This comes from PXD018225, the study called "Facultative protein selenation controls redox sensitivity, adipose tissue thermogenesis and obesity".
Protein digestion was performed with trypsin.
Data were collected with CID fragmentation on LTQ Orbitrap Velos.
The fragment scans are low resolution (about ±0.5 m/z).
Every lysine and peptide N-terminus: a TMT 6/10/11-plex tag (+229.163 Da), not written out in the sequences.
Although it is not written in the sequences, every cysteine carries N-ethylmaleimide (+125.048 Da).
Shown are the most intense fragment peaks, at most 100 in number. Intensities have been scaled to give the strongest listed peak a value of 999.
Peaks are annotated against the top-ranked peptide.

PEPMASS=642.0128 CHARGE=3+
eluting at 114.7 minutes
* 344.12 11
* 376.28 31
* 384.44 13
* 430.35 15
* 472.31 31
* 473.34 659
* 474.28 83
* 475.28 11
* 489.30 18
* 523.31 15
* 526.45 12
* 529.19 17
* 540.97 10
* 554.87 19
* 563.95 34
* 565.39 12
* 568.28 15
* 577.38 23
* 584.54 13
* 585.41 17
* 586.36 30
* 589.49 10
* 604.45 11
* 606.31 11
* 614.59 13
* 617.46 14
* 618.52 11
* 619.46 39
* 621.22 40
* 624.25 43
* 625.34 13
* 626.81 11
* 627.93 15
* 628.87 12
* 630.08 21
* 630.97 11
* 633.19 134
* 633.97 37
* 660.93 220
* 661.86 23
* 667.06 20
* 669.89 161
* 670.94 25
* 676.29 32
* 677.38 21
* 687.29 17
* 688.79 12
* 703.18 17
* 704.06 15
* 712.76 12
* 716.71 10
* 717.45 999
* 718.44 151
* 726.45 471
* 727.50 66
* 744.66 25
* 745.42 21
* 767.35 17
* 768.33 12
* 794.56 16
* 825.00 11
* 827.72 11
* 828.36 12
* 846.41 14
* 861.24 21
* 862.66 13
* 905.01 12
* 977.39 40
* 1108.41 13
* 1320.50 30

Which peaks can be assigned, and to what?
y1 376.28 | y2 473.34 | y3 586.36 | b5 977.39 | b7++ 619.46 | b8++ 669.89 | b9++ 726.45 | b8-H2O 1320.50 | b9-H2O++ 717.45 | a2 577.38

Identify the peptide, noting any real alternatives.
FCQLMMETLPK, probability 0.99